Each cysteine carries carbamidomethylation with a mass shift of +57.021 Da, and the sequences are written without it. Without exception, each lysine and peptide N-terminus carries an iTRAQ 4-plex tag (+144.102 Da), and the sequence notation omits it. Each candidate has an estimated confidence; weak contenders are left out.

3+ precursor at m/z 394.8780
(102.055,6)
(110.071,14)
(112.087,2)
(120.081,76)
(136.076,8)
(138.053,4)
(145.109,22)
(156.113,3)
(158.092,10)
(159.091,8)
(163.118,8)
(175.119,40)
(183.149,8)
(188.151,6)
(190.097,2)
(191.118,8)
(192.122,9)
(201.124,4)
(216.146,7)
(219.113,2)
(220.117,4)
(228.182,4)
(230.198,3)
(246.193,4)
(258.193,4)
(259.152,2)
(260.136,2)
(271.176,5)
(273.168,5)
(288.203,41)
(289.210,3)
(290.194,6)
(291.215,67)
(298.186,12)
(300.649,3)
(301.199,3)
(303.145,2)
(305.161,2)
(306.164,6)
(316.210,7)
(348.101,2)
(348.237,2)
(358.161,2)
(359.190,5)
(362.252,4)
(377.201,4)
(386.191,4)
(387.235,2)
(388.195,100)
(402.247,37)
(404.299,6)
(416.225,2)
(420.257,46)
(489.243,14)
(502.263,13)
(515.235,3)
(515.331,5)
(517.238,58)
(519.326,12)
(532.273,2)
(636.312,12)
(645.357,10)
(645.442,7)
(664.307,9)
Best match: AGDEFVEK
Posterior probability: 0.99
Modifications: only the fixed ones | Chemical formula: C47[13C]6H83N11[15N]2O17 | Theoretical neutral mass: 1181.6172 Da | Share of listed intensity explained: 60% | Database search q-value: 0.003 | Taxon: Mus musculus | Observed mass: 1181.612 Da
Fragment assignments:
(102.055,6) immonium E
(110.071,14) n/a
(112.087,2) n/a
(120.081,76) immonium F
(136.076,8) n/a
(138.053,4) n/a
(145.109,22) whole tag
(156.113,3) n/a
(158.092,10) n/a
(159.091,8) n/a
(163.118,8) n/a
(175.119,40) n/a
(183.149,8) n/a
(188.151,6) a1
(190.097,2) n/a
(191.118,8) n/a
(192.122,9) n/a
(201.124,4) n/a
(216.146,7) b1
(219.113,2) n/a
(220.117,4) n/a
(228.182,4) n/a
(230.198,3) n/a
(246.193,4) n/a
(258.193,4) n/a
(259.152,2) n/a
(260.136,2) n/a
(271.176,5) n/a
(273.168,5) b2
(288.203,41) n/a
(289.210,3) n/a
(290.194,6) n/a
(291.215,67) y1
(298.186,12) n/a
(300.649,3) n/a
(301.199,3) n/a
(303.145,2) n/a
(305.161,2) n/a
(306.164,6) n/a
(316.210,7) n/a
(348.101,2) n/a
(348.237,2) n/a
(358.161,2) n/a
(359.190,5) n/a
(362.252,4) n/a
(377.201,4) n/a
(386.191,4) n/a
(387.235,2) n/a
(388.195,100) b3
(402.247,37) y2-18
(404.299,6) n/a
(416.225,2) n/a
(420.257,46) y2
(489.243,14) a4
(502.263,13) n/a
(515.235,3) n/a
(515.331,5) n/a
(517.238,58) b4
(519.326,12) y3
(532.273,2) n/a
(636.312,12) a5
(645.357,10) n/a
(645.442,7) n/a
(664.307,9) b5

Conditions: The sample material stems from Mus musculus. Digested with trypsin. Instrument = Q Exactive.